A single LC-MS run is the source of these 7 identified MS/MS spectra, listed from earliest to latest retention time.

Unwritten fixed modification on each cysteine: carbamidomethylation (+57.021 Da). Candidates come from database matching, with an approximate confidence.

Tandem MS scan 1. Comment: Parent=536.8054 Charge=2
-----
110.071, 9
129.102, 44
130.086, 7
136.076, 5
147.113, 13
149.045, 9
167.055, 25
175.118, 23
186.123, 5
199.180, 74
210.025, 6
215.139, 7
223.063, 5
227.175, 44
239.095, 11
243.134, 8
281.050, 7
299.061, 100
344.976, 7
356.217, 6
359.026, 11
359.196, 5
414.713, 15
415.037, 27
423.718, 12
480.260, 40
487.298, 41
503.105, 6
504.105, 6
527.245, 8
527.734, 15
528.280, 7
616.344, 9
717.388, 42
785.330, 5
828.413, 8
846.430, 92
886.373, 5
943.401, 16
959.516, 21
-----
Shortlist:
- ILETEPSKR, probability 99%
Modified residues: none | Calculated mass: 1071.5924 Da | Matched intensity: 55% | Backbone bonds with an ion: 6 of 8 | Precursor neutral mass: 1071.596 Da | Residues the ladder does not order: P6-K8
Peak assignments: y1 = 175.118, a2 = 199.180, int LE-CO = 215.139, b2 = 227.175, int LE = 243.134, b3 = 356.217, y6++ = 359.196, y7-H2O++ = 414.713, y7++ = 423.718, y8++ = 480.260, y4 = 487.298, y5 = 616.344, y6 = 717.388, y7-H2O = 828.413, y7 = 846.430, y8 = 959.516

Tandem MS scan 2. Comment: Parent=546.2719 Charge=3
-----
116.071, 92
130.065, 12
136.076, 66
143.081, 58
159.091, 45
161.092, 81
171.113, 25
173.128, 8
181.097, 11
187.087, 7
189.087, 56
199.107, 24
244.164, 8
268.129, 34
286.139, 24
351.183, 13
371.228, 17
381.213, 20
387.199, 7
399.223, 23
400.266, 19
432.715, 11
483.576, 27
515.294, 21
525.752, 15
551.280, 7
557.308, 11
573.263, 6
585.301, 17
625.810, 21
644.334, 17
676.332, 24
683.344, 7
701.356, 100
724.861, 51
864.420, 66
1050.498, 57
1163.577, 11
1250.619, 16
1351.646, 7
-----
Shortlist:
- STPTSIWYGEDRPK, probability 99%
Modified residues: none | Calculated mass: 1635.7893 Da | Matched intensity: 79% | Backbone bonds with an ion: 11 of 13 | Precursor neutral mass: 1635.794 Da | Residues the ladder does not order: S1-T2, P13-K14
Peak assignments: immonium Y = 136.076, immonium W = 159.091, a2 = 161.092, int TP-CO = 171.113, int TP-H2O = 181.097, b2 = 189.087, int TP = 199.107, y2 = 244.164, b3-H2O = 268.129, b3 = 286.139, y6++ = 351.183, int PTSI = 399.223, y3 = 400.266, y7++ = 432.715, y12+++ = 483.576, y4 = 515.294, y8++ = 525.752, int PTSIW = 585.301, y10++ = 625.810, y5 = 644.334, y11++ = 676.332, y6-H2O = 683.344, y6 = 701.356, y12++ = 724.861, y7 = 864.420, y8 = 1050.498, y9 = 1163.577, y10 = 1250.619, y11 = 1351.646

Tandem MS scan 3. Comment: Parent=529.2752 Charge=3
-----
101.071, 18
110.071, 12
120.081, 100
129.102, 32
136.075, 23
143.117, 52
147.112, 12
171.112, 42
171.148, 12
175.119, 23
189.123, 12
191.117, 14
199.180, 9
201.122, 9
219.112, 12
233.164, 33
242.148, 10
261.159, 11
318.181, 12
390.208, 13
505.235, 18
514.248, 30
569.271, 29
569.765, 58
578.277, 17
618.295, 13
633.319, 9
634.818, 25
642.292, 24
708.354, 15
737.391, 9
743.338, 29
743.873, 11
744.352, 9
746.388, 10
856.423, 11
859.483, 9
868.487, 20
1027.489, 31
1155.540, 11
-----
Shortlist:
- VAFLQGNLTHDNTR, probability 99%
Modified residues: none | Calculated mass: 1584.8009 Da | Matched intensity: 78% | Backbone bonds with an ion: 11 of 13 | Source protein: Uncharacterized protein (AXG93_673s1050, A0A176WI98) | Precursor neutral mass: 1584.804 Da | Residues the ladder does not order: G6-N7, N12-T13
Peak assignments: immonium Q = 101.071, immonium H = 110.071, immonium F = 120.081, a2 = 143.117, b2 = 171.112, y1 = 175.119, int AF-CO = 191.117, int AF = 219.112, int FL-CO = 233.164, int LQ = 242.148, int FL = 261.159, b3 = 318.181, y3 = 390.208, y4 = 505.235, y9++ = 514.248, y10-H2O++ = 569.271, y10-NH3++ = 569.765, y10++ = 578.277, y11++ = 634.818, y5 = 642.292, y12++ = 708.354, y6 = 743.338, y13++ = 743.873, y7 = 856.423, y9 = 1027.489, y10 = 1155.540

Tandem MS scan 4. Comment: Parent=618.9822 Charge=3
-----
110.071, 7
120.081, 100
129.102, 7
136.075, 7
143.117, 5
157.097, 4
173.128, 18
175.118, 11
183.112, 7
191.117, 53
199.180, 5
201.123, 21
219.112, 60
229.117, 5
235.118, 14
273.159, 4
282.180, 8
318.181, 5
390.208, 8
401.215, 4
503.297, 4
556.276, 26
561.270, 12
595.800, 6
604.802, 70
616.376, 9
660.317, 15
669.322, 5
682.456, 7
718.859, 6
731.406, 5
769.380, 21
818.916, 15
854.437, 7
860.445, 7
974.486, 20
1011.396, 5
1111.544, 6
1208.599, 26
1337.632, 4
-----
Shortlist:
- FAVTVEPHNEDLLSQR, probability 99%
Modified residues: none | Calculated mass: 1853.9272 Da | Matched intensity: 90% | Backbone bonds with an ion: 14 of 15 | Source protein: hydroxyacylglutathione hydrolase (AXG93_2788s1060, A0A176WI75) | Precursor neutral mass: 1853.925 Da | Residues the ladder does not order: S14-Q15
Peak assignments: immonium H = 110.071, immonium F = 120.081, int VT-CO = 173.128, y1 = 175.118, int VT-H2O = 183.112, a2 = 191.117, int VT = 201.123, b2 = 219.112, int VE = 229.117, int PH = 235.118, b3 = 318.181, y3 = 390.208, b4-H2O = 401.215, y4 = 503.297, y9++ = 556.276, y10-H2O++ = 595.800, y10++ = 604.802, y5 = 616.376, y11-H2O++ = 660.317, y11++ = 669.322, y12++ = 718.859, y6 = 731.406, y13++ = 769.380, y14++ = 818.916, y15++ = 854.437, y7 = 860.445, y8 = 974.486, y9 = 1111.544, y10 = 1208.599, y11 = 1337.632

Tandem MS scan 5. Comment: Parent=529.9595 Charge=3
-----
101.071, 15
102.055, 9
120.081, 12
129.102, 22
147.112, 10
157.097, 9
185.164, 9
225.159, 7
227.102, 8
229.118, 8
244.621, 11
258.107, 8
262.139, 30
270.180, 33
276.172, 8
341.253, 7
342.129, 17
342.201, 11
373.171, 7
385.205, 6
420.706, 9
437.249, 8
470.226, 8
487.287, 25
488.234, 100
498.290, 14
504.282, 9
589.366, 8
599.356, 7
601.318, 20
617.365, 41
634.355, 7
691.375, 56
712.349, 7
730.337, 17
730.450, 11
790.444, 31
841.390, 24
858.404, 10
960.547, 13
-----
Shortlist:
- FKVEIIQELPEDK, probability 99%
Modified residues: none | Calculated mass: 1586.8556 Da | Matched intensity: 61% | Backbone bonds with an ion: 8 of 12 | Precursor neutral mass: 1586.857 Da | Residues the ladder does not order: F1-K2, V3-E4, Q7-E8, P10-E11
Peak assignments: immonium Q = 101.071, immonium E = 102.055, immonium F = 120.081, y1-H2O = 129.102, y1 = 147.112, int PE = 227.102, int VE = 229.118, y4++ = 244.621, int QE = 258.107, y2 = 262.139, b2 = 276.172, int PED = 342.129, int VEI = 342.201, y3-H2O = 373.171, y7-H2O++ = 420.706, y4-H2O = 470.226, y4 = 488.234, b4 = 504.282, a5 = 589.366, y5 = 601.318, b5 = 617.365, y6-H2O = 712.349, b6 = 730.450, y7-NH3 = 841.390
Likely co-fragmented peptide: VGLVGFPSVGK, 2+, precursor 530.31. Ions: b2 = 157.097, b3 = 270.180, y5 = 487.287, y6 = 634.355, y7 = 691.375, y8 = 790.444, y10 = 960.547

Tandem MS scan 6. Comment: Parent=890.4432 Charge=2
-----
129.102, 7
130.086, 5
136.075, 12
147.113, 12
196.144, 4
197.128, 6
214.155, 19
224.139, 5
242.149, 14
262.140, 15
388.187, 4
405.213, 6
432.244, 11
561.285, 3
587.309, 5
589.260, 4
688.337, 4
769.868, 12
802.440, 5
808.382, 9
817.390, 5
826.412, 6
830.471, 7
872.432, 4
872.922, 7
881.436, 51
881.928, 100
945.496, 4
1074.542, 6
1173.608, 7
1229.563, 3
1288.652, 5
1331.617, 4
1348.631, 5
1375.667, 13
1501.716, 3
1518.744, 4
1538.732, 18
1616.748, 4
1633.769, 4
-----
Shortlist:
- QLYSDVEDRIEGIDK, probability 99%
Modified residues: none | Calculated mass: 1778.8687 Da | Matched intensity: 92% | Backbone bonds with an ion: 11 of 14 | Source protein: magnesium chelatase (AXG93_2210s1010, A0A176VWT1) | Precursor neutral mass: 1778.872 Da | Residues the ladder does not order: S4-D5, R9-I10, G12-I13
Peak assignments: y1-H2O = 129.102, y1-NH3 = 130.086, immonium Y = 136.075, y1 = 147.113, a2 = 214.155, b2-H2O = 224.139, b2 = 242.149, y2 = 262.140, b3-NH3 = 388.187, b3 = 405.213, y4 = 432.244, y5 = 561.285, y10++ = 587.309, b5-H2O = 589.260, y12++ = 688.337, y13++ = 769.868, b14-H2O++ = 808.382, b14++ = 817.390, y14++ = 826.412, y7 = 830.471, parent-H2O++ = 881.436, parent-NH3++ = 881.928, y8 = 945.496, y9 = 1074.542, y10 = 1173.608, b11-NH3 = 1331.617, b11 = 1348.631, y12 = 1375.667, b13-NH3 = 1501.716, b13 = 1518.744, y13 = 1538.732, b14-NH3 = 1616.748, b14 = 1633.769

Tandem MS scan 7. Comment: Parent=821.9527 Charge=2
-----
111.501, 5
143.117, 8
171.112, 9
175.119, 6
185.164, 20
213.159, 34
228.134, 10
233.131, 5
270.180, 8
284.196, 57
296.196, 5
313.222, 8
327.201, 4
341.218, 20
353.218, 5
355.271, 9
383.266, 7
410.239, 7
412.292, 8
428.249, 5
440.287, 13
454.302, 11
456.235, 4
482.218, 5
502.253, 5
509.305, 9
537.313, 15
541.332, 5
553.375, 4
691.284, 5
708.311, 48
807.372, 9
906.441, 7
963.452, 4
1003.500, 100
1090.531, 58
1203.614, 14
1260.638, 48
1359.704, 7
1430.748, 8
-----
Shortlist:
- IVAVGLSPVVPEFCR, probability 99%
Modified residues: only the fixed ones | Calculated mass: 1641.8912 Da | Matched intensity: 87% | Backbone bonds with an ion: 11 of 14 | Source protein: methionine--tRNA ligase (AXG93_4022s1150, A0A176W0G5) | Precursor neutral mass: 1641.891 Da | Residues the ladder does not order: I1-V2, P11-E12, F13-C14
Peak assignments: int VA-CO = 143.117, int VA = 171.112, y1 = 175.119, a2 = 185.164, b2 = 213.159, int AVG = 228.134, int VAV = 270.180, b3 = 284.196, int PVV = 296.196, int VAVG = 327.201, int AVGL = 341.218, a4 = 355.271, b4 = 383.266, a5 = 412.292, b5 = 440.287, y3 = 482.218, y8++ = 502.253, b6 = 553.375, y5-NH3 = 691.284, y5 = 708.311, y6 = 807.372, y7 = 906.441, y8 = 1003.500, y9 = 1090.531, y10 = 1203.614, y11 = 1260.638, y12 = 1359.704, y13 = 1430.748

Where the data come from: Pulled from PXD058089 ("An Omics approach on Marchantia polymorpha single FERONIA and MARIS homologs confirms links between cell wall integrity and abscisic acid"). The sample is from Marchantia polymorpha. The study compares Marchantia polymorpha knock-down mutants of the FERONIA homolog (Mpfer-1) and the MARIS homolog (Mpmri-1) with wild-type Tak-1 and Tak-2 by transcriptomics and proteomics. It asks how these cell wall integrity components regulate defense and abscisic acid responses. The sample: run type: fraction series; material: thallus with rhizoids; pooled conditions: Tak-1, Tak-2, Mpfer-1, Mpmri-1; extract: strong cation exchange fractionation; fraction: SCX fraction 8. The protease here was trypsin. MS/MS on Q Exactive Plus, fragmentation by HCD.